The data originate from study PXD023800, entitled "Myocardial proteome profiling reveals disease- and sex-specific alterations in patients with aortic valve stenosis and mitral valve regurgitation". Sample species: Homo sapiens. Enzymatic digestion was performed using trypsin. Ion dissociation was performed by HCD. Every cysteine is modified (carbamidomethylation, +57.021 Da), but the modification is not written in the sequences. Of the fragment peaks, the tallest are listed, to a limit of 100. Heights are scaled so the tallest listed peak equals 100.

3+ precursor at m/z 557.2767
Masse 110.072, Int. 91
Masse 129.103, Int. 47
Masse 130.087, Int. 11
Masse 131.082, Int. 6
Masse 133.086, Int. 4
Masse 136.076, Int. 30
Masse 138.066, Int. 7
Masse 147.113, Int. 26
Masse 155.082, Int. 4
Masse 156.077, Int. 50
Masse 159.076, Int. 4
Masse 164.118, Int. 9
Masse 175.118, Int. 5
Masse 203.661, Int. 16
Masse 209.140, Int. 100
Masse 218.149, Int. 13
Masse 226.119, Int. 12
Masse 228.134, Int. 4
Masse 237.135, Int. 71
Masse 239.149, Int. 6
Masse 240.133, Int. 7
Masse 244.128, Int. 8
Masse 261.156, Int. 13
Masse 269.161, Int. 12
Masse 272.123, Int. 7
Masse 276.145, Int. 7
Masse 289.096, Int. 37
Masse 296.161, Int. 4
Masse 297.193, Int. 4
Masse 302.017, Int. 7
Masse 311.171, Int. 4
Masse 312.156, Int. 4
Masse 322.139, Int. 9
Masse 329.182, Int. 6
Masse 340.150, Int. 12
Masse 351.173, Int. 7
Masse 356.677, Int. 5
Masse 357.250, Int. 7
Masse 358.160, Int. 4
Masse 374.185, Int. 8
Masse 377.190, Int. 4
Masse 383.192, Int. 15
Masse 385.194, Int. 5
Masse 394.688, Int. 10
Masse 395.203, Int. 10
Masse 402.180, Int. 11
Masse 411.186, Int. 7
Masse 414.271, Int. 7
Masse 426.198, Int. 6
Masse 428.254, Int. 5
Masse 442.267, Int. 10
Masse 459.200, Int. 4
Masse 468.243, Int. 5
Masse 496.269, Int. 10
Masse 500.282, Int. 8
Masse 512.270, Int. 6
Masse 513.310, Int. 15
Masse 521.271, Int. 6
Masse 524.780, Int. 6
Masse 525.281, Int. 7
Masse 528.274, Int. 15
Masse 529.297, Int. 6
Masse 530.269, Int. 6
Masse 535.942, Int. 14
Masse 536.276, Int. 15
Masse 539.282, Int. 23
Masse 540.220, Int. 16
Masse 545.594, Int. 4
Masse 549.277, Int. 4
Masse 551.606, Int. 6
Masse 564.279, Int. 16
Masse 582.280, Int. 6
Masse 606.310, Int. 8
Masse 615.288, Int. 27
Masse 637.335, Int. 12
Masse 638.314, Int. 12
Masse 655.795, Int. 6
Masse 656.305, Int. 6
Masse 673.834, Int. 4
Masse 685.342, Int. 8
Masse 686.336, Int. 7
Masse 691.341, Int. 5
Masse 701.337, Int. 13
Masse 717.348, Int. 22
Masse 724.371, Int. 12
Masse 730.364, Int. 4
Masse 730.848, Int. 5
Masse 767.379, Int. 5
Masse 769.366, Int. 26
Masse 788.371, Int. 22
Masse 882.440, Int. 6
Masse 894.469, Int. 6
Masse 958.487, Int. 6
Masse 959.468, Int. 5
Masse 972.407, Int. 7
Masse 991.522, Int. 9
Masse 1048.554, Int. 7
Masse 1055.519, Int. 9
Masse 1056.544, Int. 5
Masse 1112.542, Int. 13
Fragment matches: 110.07 is immonium H, 129.10 is y1-H2O, 130.09 is y1-NH3, 131.08 is y2^2+, 136.08 is immonium Y, 147.11 is y1, 155.08 is int. GP, 159.08 is int. SA, 209.14 is a2, 237.14 is b2, 244.13 is y2-NH3, 261.16 is y2, 322.14 is int. SAY, 351.17 is y6^2+, 356.68 is b7^2+, 377.19 is b4-H2O, 394.69 is y7^2+, 395.20 is b4, 496.27 is y10-CH4SO^2+, 500.28 is y5-CH4SO, 528.27 is y10^2+, 535.94 is precursor-CH4SO^3+, 536.28 is precursor-CH4SO^3+ M+1, 549.28 is int. PGLSHG, 551.61 is precursor-NH3^3+, 564.28 is y5, 582.28 is b12^2+, 606.31 is y12-CH4SO^2+, 615.29 is b6, 638.31 is y12^2+, 655.80 is b13^2+, 673.83 is y13^2+, 685.34 is y14-CH4SO^2+, 701.34 is y6, 717.35 is y14^2+, 724.37 is y7-CH4SO, 769.37 is b8, 788.37 is y7, 882.44 is b9, 958.49 is y9, 1048.55 is y11-CH4SO, 1055.52 is y10, 1112.54 is y11
Best hit: HVSAYGPGLSHGM[Oxidation]VNK
Assignment confidence: almost certain, 99%
Theoretical neutral mass: 1668.8042 Da
Precursor mass error: +2.4 ppm
Intensity explained: 60%
Bond coverage: 14 of 15
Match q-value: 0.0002
Measured neutral mass: 1668.808 Da
Order not fixed by the main ion series: H1-V2